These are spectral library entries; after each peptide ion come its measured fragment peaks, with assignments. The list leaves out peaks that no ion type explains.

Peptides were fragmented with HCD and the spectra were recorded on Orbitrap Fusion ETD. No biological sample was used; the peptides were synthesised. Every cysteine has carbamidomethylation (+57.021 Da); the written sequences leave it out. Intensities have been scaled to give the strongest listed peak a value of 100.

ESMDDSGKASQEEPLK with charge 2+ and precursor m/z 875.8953
BEGIN PEAKS
104.053   5 = imm(M)
129.102   15 = y1-18
130.086   9 = y1-17
147.112   24 = y1
183.148   5 = PL-28 internal
211.144   7 = PL internal
260.196   5 = y2
330.111   5 = b3-18
357.249   68 = y3
362.103   6 = MDD internal
468.283   6 = y4-18
486.292   15 = y4
587.308   8 = y11(2+)
615.332   6 = y5
644.824   17 = y12(2+)
702.335   8 = y13(2+)
767.852   19 = y14(2+)
811.370   20 = y15(2+)
830.430   22 = y7
866.889   100 = prec-18(2+)
901.464   36 = y8
921.353   6 = b9
1029.567   5 = y9
1086.580   21 = y10
1173.613   22 = y11
1288.634   6 = y12
1376.538   6 = b13-18
1394.543   17 = b13
1403.665   6 = y13
END PEAKS
Reliability: 99%

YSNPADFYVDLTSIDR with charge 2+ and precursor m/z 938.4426
BEGIN PEAKS
136.076   72 = imm(Y)
141.102   7 = PA-28 internal
169.097   12 = PA internal
175.119   33 = y1
202.082   5 = SN internal
212.103   15 = NP internal
223.108   13 = a2
233.092   11 = b2-18
251.102   14 = b2
283.140   10 = NPA internal
284.124   56 = PAD internal
290.145   9 = y2
311.139   4 = FY internal
347.135   19 = b3-18
365.145   19 = b3
398.167   16 = NPAD internal
426.167   4 = DFY internal
431.193   16 = PADF internal
445.173   4 = b4-17
462.200   5 = b4
490.261   23 = y4
516.208   9 = b5-17
533.234   7 = b5
591.308   31 = y5
594.256   16 = PADFY internal
630.251   7 = b6-18
648.262   9 = b6
693.328   7 = PADFYV internal
704.393   57 = y6
747.361   5 = y13-18(2+)
756.372   33 = y13(2+)
795.332   6 = b7
819.420   80 = y7
918.489   89 = y8
1081.550   100 = y9
1228.620   64 = y10
1343.646   62 = y11
1414.686   23 = y12
1511.740   53 = y13
END PEAKS
Reliability: 99%

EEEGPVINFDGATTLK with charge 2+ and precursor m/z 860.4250
BEGIN PEAKS
102.055   10 = a1
129.102   6 = y1-18
130.086   4 = y1-17
147.112   12 = y1
155.081   8 = GP internal
169.133   30 = PV-28 internal
187.071   9 = EG internal
197.128   11 = PV internal
231.097   17 = a2
241.082   29 = b2-18
254.150   12 = GPV internal
259.092   16 = b2
260.196   9 = y2
266.113   9 = EGP-18 internal
284.123   6 = EGP internal
361.244   13 = y3
370.124   6 = b3-18
383.191   8 = EGPV internal
388.134   5 = b3
427.145   17 = b4-18
462.292   16 = y4
524.199   9 = b5-18
533.330   4 = y5
590.352   29 = y6
613.277   7 = a6
623.265   13 = b6-18
638.349   20 = y12(2+)
641.275   9 = b6
666.862   6 = y13(2+)
705.375   23 = y7
754.356   4 = b7
852.445   32 = y8
948.480   6 = y9-18
949.463   9 = y9-17
966.488   100 = y9
1062.541   4 = y10-17
1079.573   72 = y10
1178.643   8 = y11
1275.694   22 = y12
1332.723   19 = y13
1461.757   5 = y14
END PEAKS
Reliability: 99%

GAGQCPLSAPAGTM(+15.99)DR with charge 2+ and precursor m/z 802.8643
BEGIN PEAKS
101.071   6 = a2
129.066   13 = b2
133.043   7 = imm(C(cam))
175.119   12 = y1
183.149   5 = PL-28 internal
186.087   28 = b3
211.144   4 = PL internal
257.124   5 = AGQ internal
289.096   21 = QC internal
290.145   3 = y2
296.135   8 = b4-18
298.177   5 = PLS internal
314.145   27 = b4
346.117   17 = GQC internal
369.213   4 = PLSA internal
371.175   16 = CPL internal
437.179   5 = y3
456.166   6 = b5-18
457.149   14 = b5-17
474.175   30 = b5
531.253   4 = y5-64
566.279   10 = y11(2+)
595.250   10 = y5
646.290   15 = y12(2+)
666.291   5 = y6
684.309   6 = b7
699.341   51 = y7-64
701.321   4 = y13-18(2+)
746.315   4 = y7-17
753.340   3 = b8-18
763.339   95 = y7
770.378   21 = y8-64
824.367   5 = b9-18
834.377   33 = y8
842.381   7 = b9
857.408   24 = y9-64
921.408   44 = y9
970.492   5 = y10-64
1034.488   8 = y10
1067.547   80 = y11-64
1113.535   5 = y11-18
1131.545   100 = y11
1227.581   15 = y12-64
1291.574   15 = y12
END PEAKS
Reliability: 99%

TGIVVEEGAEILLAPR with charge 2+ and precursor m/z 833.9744
BEGIN PEAKS
159.075   4 = b2
171.148   10 = VV-28 internal
175.118   8 = y1
199.142   4 = VV internal
244.164   5 = a3
270.178   4 = GIV internal
272.160   100 = b3
328.183   3 = VVE internal
343.201   35 = y3
344.209   4 = y3 iso1
353.216   4 = b4-18
371.228   57 = b4
442.301   11 = a5
456.294   23 = y4
470.292   12 = b5
569.376   24 = y5
599.333   9 = b6
682.464   22 = y6
728.364   3 = b7
811.498   20 = y7
882.542   14 = y8
939.561   87 = y9
985.476   4 = b10
1068.605   58 = y10
1098.555   4 = b11
1179.630   8 = y11-18
1197.644   89 = y11
1296.719   71 = y12
1395.784   21 = b14
END PEAKS
Reliability: 99%